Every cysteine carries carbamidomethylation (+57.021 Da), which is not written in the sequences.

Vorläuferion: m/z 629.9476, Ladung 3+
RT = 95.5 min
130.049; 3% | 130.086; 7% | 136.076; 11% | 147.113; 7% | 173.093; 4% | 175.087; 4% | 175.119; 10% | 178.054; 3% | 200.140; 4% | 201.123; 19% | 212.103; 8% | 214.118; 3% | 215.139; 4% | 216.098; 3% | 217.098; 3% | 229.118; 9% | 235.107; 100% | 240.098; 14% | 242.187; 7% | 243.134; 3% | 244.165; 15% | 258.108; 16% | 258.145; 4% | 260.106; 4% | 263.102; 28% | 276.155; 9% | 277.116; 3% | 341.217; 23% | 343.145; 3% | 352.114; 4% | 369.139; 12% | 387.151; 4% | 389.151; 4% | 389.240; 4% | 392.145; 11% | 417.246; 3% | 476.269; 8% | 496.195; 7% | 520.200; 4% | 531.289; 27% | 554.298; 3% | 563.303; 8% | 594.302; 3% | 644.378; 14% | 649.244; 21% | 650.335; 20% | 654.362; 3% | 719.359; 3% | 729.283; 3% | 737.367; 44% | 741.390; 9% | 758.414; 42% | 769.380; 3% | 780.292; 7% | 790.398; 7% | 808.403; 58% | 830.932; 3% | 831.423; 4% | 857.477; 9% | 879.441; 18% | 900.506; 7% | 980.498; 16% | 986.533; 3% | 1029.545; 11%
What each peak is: 147.11 (y1) | 276.16 (y2) | 389.24 (y3) | 476.27 (y4) | 563.30 (y5) | 650.34 (y6) | 737.37 (y7) | 808.40 (y8) | 879.44 (y9) | 263.10 (b2) | 392.15 (b3) | 520.20 (b4) | 649.24 (b5) | 780.29 (b6) | 130.09 (y1-NH3) | 258.15 (y2-H2O) | 719.36 (y7-H2O) | 790.40 (y8-H2O) | 235.11 (a2) | 173.09 (int. TA) | 201.12 (int. SI) | 215.14 (int. IE-CO) | 240.10 (int. EQ-H2O) | 243.13 (int. IE) | 258.11 (int. EQ) | 260.11 (int. MQ) | 277.12 (int. FE) | 369.14 (int. EQE-H2O) | 387.15 (int. EQE) | 389.15 (int. QEM)
Likeliest peptide: DFEQEMQTAASSSSIEK
ID confidence: 0.50
Close rivals: DFEQEMQTAASSSSLEK 0.50
Mass alone cannot separate the I and L versions.

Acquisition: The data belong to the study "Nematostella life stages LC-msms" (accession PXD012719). Organism(s): Nematostella vectensis. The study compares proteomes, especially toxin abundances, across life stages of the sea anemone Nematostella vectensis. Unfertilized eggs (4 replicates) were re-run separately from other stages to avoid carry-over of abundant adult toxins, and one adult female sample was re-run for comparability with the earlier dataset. Cleaved with trypsin. Fragmentation by HCD; spectra measured on Q Exactive.